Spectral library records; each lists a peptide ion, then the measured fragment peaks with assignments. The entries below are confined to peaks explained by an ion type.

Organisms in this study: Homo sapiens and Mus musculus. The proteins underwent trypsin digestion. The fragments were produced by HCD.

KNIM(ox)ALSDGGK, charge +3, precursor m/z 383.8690
129.102	70	y1-H2O
130.087	21	y1-NH3
131.082	5	y3²⁺
147.113	42	y1
186.125	6	y2-H2O
201.124	6	internal LS
204.134	17	y2
226.119	7	b2-NH3
243.145	6	b2
252.135	42	b4²⁺
261.156	67	y3
356.230	35	b3
375.167	6	internal NIM(ox)
376.183	21	y4
439.265	11	b4-CH4SO
445.203	8	y5-H2O
463.214	100	y5
503.268	17	b4
510.307	19	b5-CH4SO
546.306	10	a5
557.278	7	b5-NH3
574.302	55	b5
576.298	17	y6
647.336	14	y7
Probability correct: 99%

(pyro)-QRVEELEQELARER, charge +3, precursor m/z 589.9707
112.087	22	immonium R-NH3
175.119	100	y1
268.139	26	b2
322.695	35	y5²⁺
451.246	39	y7²⁺
514.271	24	y4-NH3
572.309	48	y9²⁺
584.290	33	p-NH3³⁺
619.306	21	b10²⁺
625.294	35	b5
636.830	30	y10²⁺
701.353	58	y11²⁺
738.381	31	b6
750.887	67	y12²⁺
756.394	26	y6-NH3
867.423	68	b7
901.487	24	y7
Probability correct: 99%

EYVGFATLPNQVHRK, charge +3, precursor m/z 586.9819
120.081	19	immonium F
129.102	3	y1-H2O
136.076	13	immonium Y
147.113	3	y1
157.097	3	internal VG
173.092	3	internal AT
177.102	9	internal GF-CO
187.144	8	internal TL-CO
191.118	3	internal FA-CO
205.097	8	internal GF
212.103	3	internal PN
215.139	2	internal TL
219.113	3	internal FA
265.118	53	a2
275.102	8	b2-H2O
293.113	22	b2
303.213	5	y2
304.166	4	internal VGF
320.161	5	internal YVG
374.171	13	b3-H2O
377.181	7	internal GFAT
439.751	42	y7²⁺
496.293	13	y8²⁺
539.343	5	y4
546.816	13	y9²⁺
573.328	4	y10-H2O²⁺
582.335	26	y10²⁺
655.868	9	y11²⁺
667.392	3	y5
675.375	4	y12-H2O²⁺
684.380	37	y12²⁺
733.912	13	y13²⁺
781.441	5	y6
861.466	7	y7-NH3
878.495	100	y7
991.579	10	y8
1092.628	11	y9
1163.652	3	y10
Probability correct: 99%